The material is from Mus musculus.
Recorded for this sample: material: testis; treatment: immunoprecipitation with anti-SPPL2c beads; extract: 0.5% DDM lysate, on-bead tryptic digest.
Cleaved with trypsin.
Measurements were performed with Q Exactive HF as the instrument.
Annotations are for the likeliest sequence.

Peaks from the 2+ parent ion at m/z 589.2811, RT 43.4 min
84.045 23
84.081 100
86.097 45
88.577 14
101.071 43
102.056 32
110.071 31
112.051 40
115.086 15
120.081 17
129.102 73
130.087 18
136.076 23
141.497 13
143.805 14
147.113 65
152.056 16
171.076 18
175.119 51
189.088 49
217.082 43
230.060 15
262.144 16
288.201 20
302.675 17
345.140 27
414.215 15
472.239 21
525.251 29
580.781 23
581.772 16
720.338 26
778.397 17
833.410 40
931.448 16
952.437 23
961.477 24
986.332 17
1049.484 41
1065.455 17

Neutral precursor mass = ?
1176.548 Da, found by subtracting 1.00728 from the m/z and multiplying the difference by 2.

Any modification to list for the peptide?
No, there is none to report.

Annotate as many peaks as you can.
{"84.045": "immonium E-H2O", "84.081": "immonium K-NH3", "86.097": "immonium L/I", "101.071": "immonium Q", "102.056": "immonium E", "129.102": "y1-H2O", "130.087": "y1-NH3", "147.113": "y1", "189.088": "a2", "217.082": "b2", "345.140": "b3", "472.239": "y8-H2O 2+", "720.338": "y6", "961.477": "y8"}

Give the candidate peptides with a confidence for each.
SEQIQQMADK (99%)

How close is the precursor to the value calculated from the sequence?
Theory gives m/z 589.2795; the error is then +2.7 ppm.

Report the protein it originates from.
Citron Rho-interacting kinase (Cit, P49025), residues 724 to 733.